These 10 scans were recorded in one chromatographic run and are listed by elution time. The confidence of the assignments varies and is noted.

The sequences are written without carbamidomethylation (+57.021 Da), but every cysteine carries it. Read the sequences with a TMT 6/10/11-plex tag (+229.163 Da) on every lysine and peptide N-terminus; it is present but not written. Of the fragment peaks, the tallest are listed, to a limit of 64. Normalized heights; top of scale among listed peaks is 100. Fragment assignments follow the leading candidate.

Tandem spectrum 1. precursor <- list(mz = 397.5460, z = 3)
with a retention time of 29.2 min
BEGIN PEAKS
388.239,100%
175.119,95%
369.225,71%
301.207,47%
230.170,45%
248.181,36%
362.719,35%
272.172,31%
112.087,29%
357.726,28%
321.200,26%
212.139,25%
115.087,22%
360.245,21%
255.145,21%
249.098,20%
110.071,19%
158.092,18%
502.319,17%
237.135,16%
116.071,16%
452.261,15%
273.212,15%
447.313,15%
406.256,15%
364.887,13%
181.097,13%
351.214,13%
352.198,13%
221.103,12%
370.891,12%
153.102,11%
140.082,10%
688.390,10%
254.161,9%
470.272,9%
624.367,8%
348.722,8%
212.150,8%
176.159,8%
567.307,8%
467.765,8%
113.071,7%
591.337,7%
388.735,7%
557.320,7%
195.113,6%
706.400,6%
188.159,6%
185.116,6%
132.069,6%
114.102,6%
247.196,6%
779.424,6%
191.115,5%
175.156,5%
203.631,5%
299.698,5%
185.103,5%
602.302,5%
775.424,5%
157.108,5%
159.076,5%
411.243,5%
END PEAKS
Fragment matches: 175.119 [y1 +R], 272.172 [y2 +P], 369.225 [y3 +P], 185.116 [y3^2+], 301.207 [b1 +A], 388.239 [b2 +S], 321.200 [b4^2+ +PR], 157.108 [y1-18], 158.092 [y1-17], 254.161 [y2-18], 255.145 [y2-17], 351.214 [y3-18], 352.198 [y3-17], 452.261 [y4-98], 624.367 [b4-17], 362.719 [b5-98^2+], 411.243 [b6-98^2+], 273.212 [a1], 360.245 [a2], 364.887 [parent-98^3+], 195.113 [internal PP], 112.087 [R-17 immonium], 230.170 [cleaved tag]
Possible identities:
1. ASPRT[+79.9663]PPR (firm)
Theoretical neutral mass: 1189.6172 Da
Matched intensity: 59%
Backbone bonds with an ion: 6 of 7

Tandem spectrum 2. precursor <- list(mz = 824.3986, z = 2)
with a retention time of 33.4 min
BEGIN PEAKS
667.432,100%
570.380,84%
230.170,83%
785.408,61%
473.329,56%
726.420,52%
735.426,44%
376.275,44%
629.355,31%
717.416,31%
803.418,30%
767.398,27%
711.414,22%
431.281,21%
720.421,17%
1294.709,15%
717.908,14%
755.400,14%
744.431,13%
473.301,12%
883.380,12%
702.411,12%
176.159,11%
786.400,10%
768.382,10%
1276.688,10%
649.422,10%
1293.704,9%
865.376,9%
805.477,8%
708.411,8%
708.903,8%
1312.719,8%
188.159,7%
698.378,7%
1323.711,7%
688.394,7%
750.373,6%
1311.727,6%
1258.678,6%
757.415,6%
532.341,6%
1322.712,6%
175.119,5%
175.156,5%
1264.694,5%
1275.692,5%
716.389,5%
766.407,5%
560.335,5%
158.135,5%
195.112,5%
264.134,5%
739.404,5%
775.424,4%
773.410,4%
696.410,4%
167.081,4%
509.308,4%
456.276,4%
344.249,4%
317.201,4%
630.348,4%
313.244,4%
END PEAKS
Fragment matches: 376.275 [y1 +K], 473.329 [y2 +P], 570.380 [y3 +P], 667.432 [y4 +P], 317.201 [b1 +S], 473.301 [b2 +R], 560.335 [b3 +S], 649.422 [y4-18], 456.276 [b2-17], 629.355 [b4-18], 716.389 [b5-98], 883.380 [b6-98], 532.341 [a3], 230.170 [cleaved tag]
Possible identities:
1. SRSSS[+79.9663]S[+79.9663]PPPK (tentative)
2. SRSS[+79.9663]SS[+79.9663]PPPK (tentative)
Localization is not certain.

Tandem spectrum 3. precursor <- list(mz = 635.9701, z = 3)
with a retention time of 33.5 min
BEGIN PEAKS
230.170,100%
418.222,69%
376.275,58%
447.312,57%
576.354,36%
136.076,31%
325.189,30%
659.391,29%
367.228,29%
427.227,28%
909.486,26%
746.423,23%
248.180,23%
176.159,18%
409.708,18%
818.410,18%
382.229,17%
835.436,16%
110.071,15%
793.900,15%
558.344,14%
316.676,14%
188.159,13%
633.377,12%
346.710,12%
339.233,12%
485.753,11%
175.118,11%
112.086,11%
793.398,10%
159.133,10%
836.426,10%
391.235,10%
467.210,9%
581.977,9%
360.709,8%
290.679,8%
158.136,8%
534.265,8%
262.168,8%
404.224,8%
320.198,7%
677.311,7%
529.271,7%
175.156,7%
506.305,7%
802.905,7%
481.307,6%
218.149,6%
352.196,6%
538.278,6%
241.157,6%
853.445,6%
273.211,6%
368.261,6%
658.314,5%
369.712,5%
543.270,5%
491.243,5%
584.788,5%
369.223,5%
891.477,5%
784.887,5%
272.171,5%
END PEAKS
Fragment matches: 376.275 [y1 +K], 447.312 [y2 +A], 576.354 [y3 +E], 367.228 [b1 +H], 262.168 [b2^2+ +R], 290.679 [b3^2+ +G], 467.210 [b6^2+ +S[+79.9663]AD], 558.344 [y3-18], 659.391 [y4-64], 746.423 [y5-64], 793.398 [y5-17], 909.486 [y6-64], 506.305 [b2-17], 325.189 [b4-98^2+], 360.709 [b5-98^2+], 835.436 [b6-98], 418.222 [b6-98^2+], 543.270 [b8-98^2+], 339.233 [a1], 110.071 [H immonium], 112.086 [R-17 immonium], 136.076 [Y immonium], 230.170 [cleaved tag]
Possible identities:
1. HRGS[+79.9663]ADYSM[+15.9949]EAK (firm)
Theoretical neutral mass: 1904.8858 Da
Matched intensity: 61%
Backbone bonds with an ion: 7 of 11

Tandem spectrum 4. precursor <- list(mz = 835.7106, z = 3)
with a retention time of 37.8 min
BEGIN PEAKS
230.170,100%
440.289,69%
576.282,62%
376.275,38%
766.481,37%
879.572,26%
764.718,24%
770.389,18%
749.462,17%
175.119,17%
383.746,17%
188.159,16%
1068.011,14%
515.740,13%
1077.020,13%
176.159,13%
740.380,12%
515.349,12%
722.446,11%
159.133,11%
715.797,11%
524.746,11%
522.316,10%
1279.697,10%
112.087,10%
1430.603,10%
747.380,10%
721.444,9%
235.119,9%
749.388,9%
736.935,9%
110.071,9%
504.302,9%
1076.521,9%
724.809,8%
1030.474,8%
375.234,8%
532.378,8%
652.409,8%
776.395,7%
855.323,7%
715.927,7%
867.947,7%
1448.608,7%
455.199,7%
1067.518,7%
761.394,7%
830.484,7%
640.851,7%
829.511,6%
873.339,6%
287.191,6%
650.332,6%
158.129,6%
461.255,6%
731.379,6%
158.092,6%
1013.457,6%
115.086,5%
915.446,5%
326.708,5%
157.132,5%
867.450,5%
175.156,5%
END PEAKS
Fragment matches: 376.275 [y1 +K], 532.378 [y2 +R], 766.481 [y4 +PH], 383.746 [y4^2+], 879.572 [y5 +L], 440.289 [y5^2+], 287.191 [b1 +G], 461.255 [b3 +SS], 576.282 [b4 +D], 515.349 [y2-17], 652.409 [y3-17], 326.708 [y3-17^2+], 749.462 [y4-17], 375.234 [y4-17^2+], 1279.697 [y9-98], 915.446 [b8-98], 1030.474 [b9-98], 515.740 [b9-98^2+], 235.119 [internal PH], 504.302 [internal LPHR], 110.071 [H immonium], 112.087 [R-17 immonium], 230.170 [cleaved tag]
Possible identities:
1. GSSDGRGS[+79.9663]DS[+79.9663]ESDLPHRK (tentative)
2. GSSDGRGS[+79.9663]DSES[+79.9663]DLPHRK (speculative)
Localization is not certain.

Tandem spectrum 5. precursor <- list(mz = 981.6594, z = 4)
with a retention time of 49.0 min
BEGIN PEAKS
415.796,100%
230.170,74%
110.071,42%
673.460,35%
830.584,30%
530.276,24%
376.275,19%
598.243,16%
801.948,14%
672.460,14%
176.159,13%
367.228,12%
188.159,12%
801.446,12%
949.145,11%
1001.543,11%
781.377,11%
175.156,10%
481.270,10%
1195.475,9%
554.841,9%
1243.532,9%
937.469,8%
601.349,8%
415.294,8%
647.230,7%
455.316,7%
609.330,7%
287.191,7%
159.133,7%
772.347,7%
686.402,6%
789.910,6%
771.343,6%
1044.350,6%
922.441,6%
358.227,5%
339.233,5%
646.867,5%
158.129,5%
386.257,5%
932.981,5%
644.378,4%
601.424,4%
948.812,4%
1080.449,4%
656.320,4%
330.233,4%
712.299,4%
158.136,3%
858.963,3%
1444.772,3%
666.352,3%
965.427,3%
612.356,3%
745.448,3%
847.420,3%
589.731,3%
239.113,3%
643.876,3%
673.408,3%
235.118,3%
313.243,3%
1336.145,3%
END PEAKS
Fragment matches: 376.275 [y1 +K], 830.584 [y3 +PK], 415.796 [y3^2+], 554.841 [y5^2+ +YD], 612.356 [y6^2+ +D], 367.228 [b1 +H], 481.270 [b2 +N], 609.330 [b3 +Q], 666.352 [b4 +G], 781.377 [b5 +D], 647.230 [b9^2+], 646.867 [y7-98^2+], 789.910 [y10-98^2+], 847.420 [y11-98^2+], 965.427 [b7-98], 1080.449 [b8-98], 1195.475 [b9-98], 598.243 [b9-98^2+], 712.299 [b11-98^2+], 339.233 [a1], 235.118 [internal HP], 239.113 [internal TH], 455.316 [internal PK], 110.071 [H immonium], 230.170 [cleaved tag]
Possible identities:
1. HNQGDS[+79.9663]DDDVEETHPM[+15.9949]DGNDS[+79.9663]DYDPKK (firm)
Theoretical neutral mass: 3922.6123 Da
Matched intensity: 57%
Backbone bonds with an ion: 10 of 26

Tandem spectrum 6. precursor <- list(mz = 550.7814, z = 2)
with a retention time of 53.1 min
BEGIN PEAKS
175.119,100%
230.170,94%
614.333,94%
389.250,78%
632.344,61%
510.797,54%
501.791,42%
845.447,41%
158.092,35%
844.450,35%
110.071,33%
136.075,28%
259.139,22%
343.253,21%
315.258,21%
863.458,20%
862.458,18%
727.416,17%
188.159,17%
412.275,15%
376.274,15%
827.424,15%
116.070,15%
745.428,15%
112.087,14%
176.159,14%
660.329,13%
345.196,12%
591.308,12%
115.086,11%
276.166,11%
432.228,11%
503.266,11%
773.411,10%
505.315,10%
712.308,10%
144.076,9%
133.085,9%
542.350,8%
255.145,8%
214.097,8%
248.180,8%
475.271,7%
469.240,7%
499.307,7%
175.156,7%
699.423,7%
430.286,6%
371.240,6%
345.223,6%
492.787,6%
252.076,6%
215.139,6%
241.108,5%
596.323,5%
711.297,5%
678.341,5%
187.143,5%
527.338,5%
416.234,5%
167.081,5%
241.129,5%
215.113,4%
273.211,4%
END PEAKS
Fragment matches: 175.119 [y1 +R], 276.166 [y2 +T], 389.250 [y3 +L], 591.308 [y5 +SD], 343.253 [b1 +L], 712.308 [b4 +S[+79.9663]SD], 158.092 [y1-17], 259.139 [y2-17], 371.240 [y3-18], 660.329 [y6-98], 412.275 [b2-98], 499.307 [b3-98], 614.333 [b4-98], 727.416 [b5-98], 315.258 [a1], 501.791 [parent-98^2+], 187.143 [internal LT-28], 215.139 [internal LT], 112.087 [R-17 immonium], 230.170 [cleaved tag]
Possible identities:
1. LS[+79.9663]SDLTR (good)
2. LSS[+79.9663]DLTR (speculative)
Localization is not certain.
Theoretical neutral mass: 1099.5477 Da
Matched intensity: 51%
Backbone bonds with an ion: 5 of 6

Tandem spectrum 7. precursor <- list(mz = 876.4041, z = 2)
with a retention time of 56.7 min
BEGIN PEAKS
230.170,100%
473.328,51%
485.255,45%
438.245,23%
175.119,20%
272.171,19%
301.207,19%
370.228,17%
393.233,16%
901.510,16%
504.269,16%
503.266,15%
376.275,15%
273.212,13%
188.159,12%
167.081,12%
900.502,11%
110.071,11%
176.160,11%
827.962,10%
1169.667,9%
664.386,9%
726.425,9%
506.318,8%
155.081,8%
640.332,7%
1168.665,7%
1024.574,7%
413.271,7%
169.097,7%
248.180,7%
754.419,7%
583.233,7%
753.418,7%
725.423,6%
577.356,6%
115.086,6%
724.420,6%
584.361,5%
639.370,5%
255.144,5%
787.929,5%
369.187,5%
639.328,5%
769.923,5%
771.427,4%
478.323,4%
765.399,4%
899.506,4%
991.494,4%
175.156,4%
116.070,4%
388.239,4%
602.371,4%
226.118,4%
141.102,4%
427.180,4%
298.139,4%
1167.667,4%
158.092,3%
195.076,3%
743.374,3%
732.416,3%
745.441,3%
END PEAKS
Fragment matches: 175.119 [y1 +R], 272.171 [y2 +P], 393.233 [b1 +Y], 506.318 [b2 +I], 577.356 [b3 +A], 664.386 [b4 +S], 158.092 [y1-17], 255.144 [y2-17], 438.245 [y4-98], 745.441 [b5-18], 478.323 [a2], 230.170 [cleaved tag]
Possible identities:
1. YIASVQGST[+79.9663]PS[+79.9663]PR (fair)
2. YIASVQGS[+79.9663]TPS[+79.9663]PR (speculative)
Localization is not certain.

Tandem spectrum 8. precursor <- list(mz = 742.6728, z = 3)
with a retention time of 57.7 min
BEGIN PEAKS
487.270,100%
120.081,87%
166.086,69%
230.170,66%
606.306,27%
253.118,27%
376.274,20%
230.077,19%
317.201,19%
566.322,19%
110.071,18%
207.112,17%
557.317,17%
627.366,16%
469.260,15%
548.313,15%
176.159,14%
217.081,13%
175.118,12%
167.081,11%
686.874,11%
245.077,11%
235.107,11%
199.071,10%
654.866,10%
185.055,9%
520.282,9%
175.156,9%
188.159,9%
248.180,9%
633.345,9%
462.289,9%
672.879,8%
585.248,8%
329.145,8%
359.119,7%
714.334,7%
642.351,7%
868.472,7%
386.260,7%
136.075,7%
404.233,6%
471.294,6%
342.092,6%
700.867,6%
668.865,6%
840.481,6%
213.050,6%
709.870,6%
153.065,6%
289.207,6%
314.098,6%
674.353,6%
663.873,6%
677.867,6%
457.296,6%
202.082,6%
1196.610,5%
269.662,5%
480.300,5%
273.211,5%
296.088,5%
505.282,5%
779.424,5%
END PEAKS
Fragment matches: 166.086 [y1 +F], 253.118 [y2 +S], 317.201 [b1 +S], 404.233 [b2 +S], 585.248 [b3 +T[+79.9663]], 520.282 [b5^2+ +PK], 606.306 [b7^2+ +GD], 235.107 [y2-18], 487.270 [b3-98], 471.294 [b5-98^2+], 557.317 [b7-98^2+], 674.353 [b9-98^2+], 714.334 [b9-18^2+], 709.870 [b10-98^2+], 289.207 [a1], 199.071 [internal ES-18], 202.082 [internal ND-28], 217.081 [internal ES], 230.077 [internal ND], 245.077 [internal DE], 329.145 [internal VND], 359.119 [internal NDE], 627.366 [internal PKGD], 120.081 [F immonium], 230.170 [cleaved tag]
Possible identities:
1. SST[+79.9663]PKGDM[+15.9949]SAVNDESF (good)
Theoretical neutral mass: 2224.9965 Da
Matched intensity: 62%
Backbone bonds with an ion: 7 of 15

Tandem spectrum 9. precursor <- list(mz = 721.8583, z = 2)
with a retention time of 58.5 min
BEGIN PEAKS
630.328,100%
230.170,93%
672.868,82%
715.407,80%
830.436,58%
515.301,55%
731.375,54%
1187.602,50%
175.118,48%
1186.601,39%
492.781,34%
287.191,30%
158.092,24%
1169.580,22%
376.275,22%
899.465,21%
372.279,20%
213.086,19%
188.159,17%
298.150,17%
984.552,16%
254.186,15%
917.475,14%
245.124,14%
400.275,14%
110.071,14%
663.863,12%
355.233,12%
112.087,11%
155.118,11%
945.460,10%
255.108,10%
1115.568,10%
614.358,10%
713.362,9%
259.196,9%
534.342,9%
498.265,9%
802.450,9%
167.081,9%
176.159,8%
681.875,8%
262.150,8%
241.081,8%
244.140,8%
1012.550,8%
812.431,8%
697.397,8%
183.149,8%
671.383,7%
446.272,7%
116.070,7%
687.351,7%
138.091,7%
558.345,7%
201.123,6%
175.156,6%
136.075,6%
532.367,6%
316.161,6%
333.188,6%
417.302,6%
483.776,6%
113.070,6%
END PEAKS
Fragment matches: 175.118 [y1 +R], 262.150 [y2 +S], 333.188 [y3 +A], 446.272 [y4 +I], 287.191 [b1 +G], 400.275 [b2 +L], 515.301 [b3 +D], 630.328 [b4 +D], 731.375 [b5 +T], 830.436 [b6 +V], 158.092 [y1-17], 244.140 [y2-18], 245.124 [y2-17], 316.161 [y3-17], 614.358 [y6-98], 715.407 [y7-98], 945.460 [y9-98], 713.362 [b5-18], 812.431 [b6-18], 899.465 [b7-98], 1012.550 [b8-98], 259.196 [a1], 372.279 [a2], 802.450 [a6], 672.868 [parent-98^2+], 201.123 [internal TV], 112.087 [R-17 immonium], 230.170 [cleaved tag]
Possible identities:
1. GLDDTVS[+79.9663]IASR (fair)
2. GLDDT[+79.9663]VSIASR (speculative)
Localization is not certain.

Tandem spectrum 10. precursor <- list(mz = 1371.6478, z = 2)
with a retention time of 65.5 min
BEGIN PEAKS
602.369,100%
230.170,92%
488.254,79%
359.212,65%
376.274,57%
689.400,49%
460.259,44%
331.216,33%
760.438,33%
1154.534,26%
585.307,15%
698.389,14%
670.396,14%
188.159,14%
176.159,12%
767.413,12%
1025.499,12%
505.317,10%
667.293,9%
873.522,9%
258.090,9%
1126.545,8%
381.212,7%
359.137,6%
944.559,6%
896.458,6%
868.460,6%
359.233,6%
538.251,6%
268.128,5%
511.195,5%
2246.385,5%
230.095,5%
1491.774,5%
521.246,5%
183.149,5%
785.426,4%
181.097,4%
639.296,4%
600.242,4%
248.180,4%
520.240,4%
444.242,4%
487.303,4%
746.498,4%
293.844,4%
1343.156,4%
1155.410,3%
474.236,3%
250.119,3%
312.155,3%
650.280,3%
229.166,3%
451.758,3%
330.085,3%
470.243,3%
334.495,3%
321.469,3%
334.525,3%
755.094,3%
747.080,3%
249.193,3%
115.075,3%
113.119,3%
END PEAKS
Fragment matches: 376.274 [y1 +K], 505.317 [y2 +E], 602.369 [y3 +P], 689.400 [y4 +S], 760.438 [y5 +A], 873.522 [y6 +I], 944.559 [y7 +A], 359.212 [b1 +E], 488.254 [b2 +E], 585.307 [b3 +P], 698.389 [b4 +L], 785.426 [b5 +S], 487.303 [y2-18], 470.243 [b2-18], 767.413 [b5-18], 896.458 [b6-18], 1025.499 [b7-18], 1154.534 [b8-18], 331.216 [a1], 460.259 [a2], 670.396 [a4], 230.095 [internal PC-28], 258.090 [internal PC], 359.137 [internal PCT], 230.170 [cleaved tag]
Possible identities:
1. EEPLSEEEPCTS[+79.9663]TAIASPEK (speculative)
2. EEPLS[+79.9663]EEEPCTSTAIASPEK (speculative)
3. EEPLSEEEPCTST[+79.9663]AIASPEK (speculative)
4. EEPLSEEEPCT[+79.9663]STAIASPEK (speculative)
Localization is not certain.

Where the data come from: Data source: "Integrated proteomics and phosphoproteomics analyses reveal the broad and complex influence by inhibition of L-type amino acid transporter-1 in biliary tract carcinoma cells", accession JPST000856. Biological source: Homo sapiens. Sample details: strain: KKU-100; material: biliary tract cancer cells; extract: IMAC phosphopeptide enrichment. Cleaved with trypsin. The peptides were measured on Q Exactive.